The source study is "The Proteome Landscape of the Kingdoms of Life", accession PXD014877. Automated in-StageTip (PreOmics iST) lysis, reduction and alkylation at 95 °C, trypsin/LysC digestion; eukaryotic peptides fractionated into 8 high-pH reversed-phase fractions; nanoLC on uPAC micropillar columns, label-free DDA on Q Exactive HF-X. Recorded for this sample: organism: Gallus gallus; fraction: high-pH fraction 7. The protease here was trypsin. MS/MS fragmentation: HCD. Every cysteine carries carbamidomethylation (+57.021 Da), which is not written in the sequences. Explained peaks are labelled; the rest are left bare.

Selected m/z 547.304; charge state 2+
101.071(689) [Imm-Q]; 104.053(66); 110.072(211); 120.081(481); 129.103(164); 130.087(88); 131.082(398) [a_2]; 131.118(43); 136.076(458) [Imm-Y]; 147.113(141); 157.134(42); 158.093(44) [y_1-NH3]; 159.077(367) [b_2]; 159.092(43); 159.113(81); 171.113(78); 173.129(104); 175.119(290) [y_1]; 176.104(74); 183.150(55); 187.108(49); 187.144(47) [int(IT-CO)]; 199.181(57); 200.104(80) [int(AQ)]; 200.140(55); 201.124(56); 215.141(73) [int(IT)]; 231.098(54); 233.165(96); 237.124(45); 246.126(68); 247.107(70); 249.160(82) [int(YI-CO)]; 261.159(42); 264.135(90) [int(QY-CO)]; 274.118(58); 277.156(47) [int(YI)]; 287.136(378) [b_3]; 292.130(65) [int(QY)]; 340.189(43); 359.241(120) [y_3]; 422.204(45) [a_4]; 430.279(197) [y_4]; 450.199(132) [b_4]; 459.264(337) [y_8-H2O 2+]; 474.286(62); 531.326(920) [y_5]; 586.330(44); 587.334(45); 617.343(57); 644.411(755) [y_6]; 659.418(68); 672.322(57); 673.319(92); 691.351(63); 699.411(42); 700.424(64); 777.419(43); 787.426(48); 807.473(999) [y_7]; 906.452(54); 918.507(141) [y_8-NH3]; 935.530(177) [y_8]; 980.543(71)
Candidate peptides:
- SAQYITAALR (99%)
Mods: none
Calculated monoisotopic mass: 1092.5928 Da
Intensity explained: 69%
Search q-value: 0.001
Measured neutral mass: 1092.593 Da
Termini: one end was not made by the enzyme
Order taken from the database: S1-A2, A8-L9